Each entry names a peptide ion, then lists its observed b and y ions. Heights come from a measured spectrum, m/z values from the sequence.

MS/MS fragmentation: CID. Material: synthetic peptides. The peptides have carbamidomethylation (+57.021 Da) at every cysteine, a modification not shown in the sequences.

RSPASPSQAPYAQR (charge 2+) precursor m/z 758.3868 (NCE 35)
244.140 9 b2
303.178 3 y2
341.193 1 b3
342.177 1 b7^2
374.215 5 y3
406.206 1 b8^2
412.230 8 b4
417.217 1 y7^2
441.725 6 b9^2
490.251 4 b10^2
499.262 24 b5
509.259 3 y9^2
537.278 2 y4
552.775 4 y10^2
571.783 3 b11^2
596.315 1 b6
607.302 3 b12^2
634.331 37 y5
636.820 4 y12^2
671.331 6 b13^2
680.336 7 y13^2
683.347 9 b7
705.368 22 y6
811.406 30 b8
833.426 7 y7
882.443 100 b9
920.458 6 y8
979.496 3 b10
1017.511 63 y9
1104.543 24 y10
1142.559 24 b11
1175.580 7 y11
1213.596 26 b12
1272.633 96 y12
1341.655 64 b13
1359.665 65 y13

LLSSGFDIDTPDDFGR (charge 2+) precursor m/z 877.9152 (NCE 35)
314.207 1 b3
379.209 12 y3
401.239 1 b4
458.261 3 b5
494.236 12 y4
518.241 1 y9^2
575.754 1 y10^2
605.329 5 b6
609.263 4 y5
649.288 2 y11^2
677.799 1 y12^2
706.315 100 y6
720.356 17 b7
721.315 10 y13^2
764.831 41 y14^2
807.363 57 y7
821.373 5 y15^2
833.440 23 b8
922.390 92 y8
948.467 26 b9
1035.474 29 y9
1049.515 26 b10
1146.568 1 b11
1150.501 44 y10
1261.595 3 b12
1297.570 15 y11
1354.591 13 y12
1376.622 8 b13
1441.623 8 y13
1523.690 4 b14
1528.655 10 y14
1580.712 1 b15
1641.739 1 y15

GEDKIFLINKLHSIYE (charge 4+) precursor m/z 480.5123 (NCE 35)
148.060 19 y1
187.071 19 b2
215.600 1 b4^2
272.142 3 b5^2
297.164 1 y7^3
302.098 1 b3
311.124 12 y2
335.178 1 y8^3
345.676 13 b6^2
372.873 3 y9^3
381.195 2 y6^2
386.889 1 b10^3
402.219 20 b7^2
410.568 6 y10^3
424.208 2 y3
424.583 2 b11^3
430.193 13 b4
445.243 12 y7^2
458.761 15 b8^2
459.591 35 y11^3
470.270 4 b12^3
497.285 1 y12^3
499.280 3 b13^3
502.264 11 y8^2
511.240 2 y4
515.782 9 b9^2
536.975 44 b14^3
539.984 7 y13^3
543.277 31 b5
558.806 37 y9^2
615.348 100 y10^2
621.340 2 y15^3
636.372 2 b11^2
648.299 2 y5
688.882 32 y11^2
690.346 27 b6
704.901 2 b12^2
745.424 3 y12^2
748.417 3 b13^2
761.383 1 y6
803.430 22 b7
804.959 15 b14^2
809.472 1 y13^2
916.514 9 b8
1003.521 1 y8
1030.557 2 b9
1116.605 1 y9
1229.689 1 y10

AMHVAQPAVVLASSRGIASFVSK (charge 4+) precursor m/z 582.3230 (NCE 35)
167.110 1 y3^2
203.085 1 b2
220.110 1 b4^2
234.145 2 y2
284.160 3 y5^2
319.658 5 b6^2
319.679 5 y6^2
322.191 1 y9^3
333.213 1 y3
340.144 3 b3
351.201 2 y10^3
368.184 11 b7^2
376.221 3 y7^2
380.212 1 y11^3
403.703 42 b8^2
403.891 42 y12^3
404.732 4 y8^2
439.212 8 b4
441.586 15 y13^3
453.237 34 b9^2
474.609 20 y14^3
480.282 7 y4
482.782 9 y9^2
502.771 52 b10^2
507.631 17 y15^3
510.249 10 b5
525.952 32 b16^3
526.298 32 y10^2
531.310 10 y16^3
559.313 36 b11^2
569.814 58 y11^2
594.832 12 b12^2
605.333 100 y12^2
606.348 12 y18^3
616.337 13 b19^3
638.308 64 b6
638.348 64 b13^2
638.351 64 y6
661.875 71 y13^2
663.049 14 y20^3
665.359 13 b20^3
681.864 5 b14^2
698.382 5 b21^3
708.736 15 y21^3
711.409 74 y14^2
727.393 10 b22^3
735.361 7 b7
751.435 15 y7
752.416 10 y22^3
759.914 15 b15^2
760.943 57 y15^2
788.425 43 b16^2
796.462 4 y16^2
806.398 15 b8
808.456 12 y8
844.967 16 b17^2
844.988 16 y17^2
880.485 1 b18^2
905.466 12 b9
944.536 1 y19^2
964.557 1 y9
997.536 1 b20^2
1004.535 5 b10
1051.589 1 y10
1062.600 1 y21^2
1209.659 1 y12

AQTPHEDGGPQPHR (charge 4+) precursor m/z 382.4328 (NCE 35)
137.082 1 y3^3
175.119 1 y1
200.103 13 b2
205.119 5 y3^2
212.119 1 y5^3
231.126 1 y6^3
250.133 1 y7^3
268.135 1 b5^2
269.148 1 y4^2
288.475 1 y8^3
301.151 2 b3
312.178 2 y2
317.675 2 y5^2
331.490 1 y9^3
332.656 1 b6^2
346.185 2 y6^2
377.176 1 y10^3
390.170 1 b7^2
398.203 1 b4
409.231 41 y3
409.527 41 y11^3
418.680 1 b8^2
432.210 3 y8^2
443.209 100 y12^3
447.191 2 b9^2
451.537 2 b13^3
485.896 3 y13^3
495.717 13 b10^2
496.731 5 y9^2
537.289 1 y4
559.747 1 b11^2
565.260 2 y10^2
613.787 1 y11^2
634.342 1 y5
676.803 1 b13^2
691.363 1 y6
748.385 1 y7
893.375 1 b9

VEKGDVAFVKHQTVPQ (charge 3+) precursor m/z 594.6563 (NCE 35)
229.118 1 b2
244.129 21 y2
343.198 1 y3
350.187 1 b7^2
357.213 1 b3
414.235 1 b4
419.233 1 y7^2
444.245 1 y4
468.767 1 y8^2
473.256 1 b9^2
529.262 1 b5
537.303 1 b10^2
542.301 1 y9^2
572.304 1 y5
605.833 1 b11^2
627.354 1 y11^2
628.330 1 b6
669.862 1 b12^2
684.867 1 y12^2
699.367 1 b7
709.363 1 y6
713.378 5 y13^2
720.386 2 b13^2
769.920 100 b14^2
777.425 10 y14^2
818.446 2 b15^2
837.458 1 y7
841.947 1 y15^2
846.436 1 b8
936.526 1 y8
945.504 2 b9
1073.599 1 b10
1083.595 1 y9
1439.764 1 b13

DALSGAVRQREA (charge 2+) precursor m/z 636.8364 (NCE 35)
187.071 1 b2
219.098 1 y2
300.155 1 b3
375.199 1 y3
379.717 1 y6^2
387.187 1 b4
415.236 1 y7^2
443.746 3 y8^2
487.262 2 y9^2
503.257 4 y4
515.246 2 b6
527.791 6 b10^2
543.804 10 y10^2
579.323 100 y11^2
592.313 9 b11^2
614.314 2 b7
659.358 1 y5
758.427 1 y6
770.416 3 b8
829.464 1 y7
886.485 1 y8
898.474 1 b9
973.517 1 y9
1054.575 1 b10
1086.601 1 y10

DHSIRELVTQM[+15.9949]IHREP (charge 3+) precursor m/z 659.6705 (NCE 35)
201.111 3 y3^2
227.108 13 b4^2
245.113 10 y2
253.093 43 b2
269.640 7 y4^2
305.159 3 b5^2
326.182 18 y5^2
340.125 4 b3
369.680 12 b6^2
401.214 55 y3
426.222 44 b7^2
453.209 9 b4
475.756 51 b8^2
514.253 23 y8^2
526.280 50 b9^2
538.273 87 y4
563.787 23 y9^2
590.309 51 b10^2
609.310 37 b5
620.329 39 y10^2
651.357 93 y5
663.827 24 b11^2
684.851 5 y11^2
720.369 27 b12^2
738.353 20 b6
762.901 7 y12^2
788.899 64 b13^2
798.393 34 y6
819.443 15 y13^2
851.437 26 b7
862.959 100 y14^2
866.949 55 b14^2
926.451 17 y7
931.471 92 b15^2
931.489 92 y15^2
950.505 35 b8
1027.499 14 y8
1051.553 5 b9
1126.567 6 y9
1179.612 5 b10
1326.647 4 b11
1439.731 2 b12
1576.790 1 b13

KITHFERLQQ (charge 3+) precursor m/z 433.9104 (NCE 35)
121.597 1 b2^2
147.076 22 y1
172.121 1 b3^2
240.650 4 b4^2
242.186 2 b2
272.664 1 y4^2
275.135 2 y2
314.184 3 b5^2
337.185 1 y5^2
343.234 1 b3
378.706 4 b6^2
388.219 4 y3
410.719 52 y6^2
456.756 5 b7^2
479.249 16 y7^2
480.293 20 b4
513.298 16 b8^2
529.773 40 y8^2
544.320 12 y4
577.327 100 b9^2
586.315 74 y9^2
627.361 1 b5
673.363 19 y5
756.404 1 b6
820.431 12 y6
912.505 2 b7
957.490 1 y7
1025.589 2 b8

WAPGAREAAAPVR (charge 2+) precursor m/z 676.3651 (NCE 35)
258.124 3 b2
274.187 1 y2
320.172 1 b6^2
355.176 2 b3
357.201 1 y7^2
371.240 9 y3
412.198 1 b4
420.212 1 b8^2
435.251 1 y8^2
442.277 6 y4
455.730 1 b9^2
470.770 1 y9^2
483.235 2 b5
491.249 1 b10^2
499.281 1 y10^2
513.314 6 y5
539.775 100 b11^2
547.807 55 y11^2
583.325 11 y12^2
584.352 25 y6
589.309 1 b12^2
639.336 6 b6
713.394 17 y7
768.379 12 b7
839.416 3 b8
869.495 1 y8
910.453 6 b9
940.532 1 y9
981.490 28 b10
997.554 1 y10
1078.543 12 b11
1094.607 3 y11
1165.644 1 y12
1177.611 31 b12

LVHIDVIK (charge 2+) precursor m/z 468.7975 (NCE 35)
147.113 2 y1
213.160 4 b2
260.197 1 y2
294.192 1 y5^2
339.203 1 b6^2
350.219 7 b3
359.265 5 y3
362.721 100 y6^2
395.745 1 b7^2
412.255 7 y7^2
463.303 1 b4
474.292 1 y4
578.330 6 b5
587.376 11 y5
677.398 2 b6
724.435 24 y6
790.482 5 b7
823.504 1 y7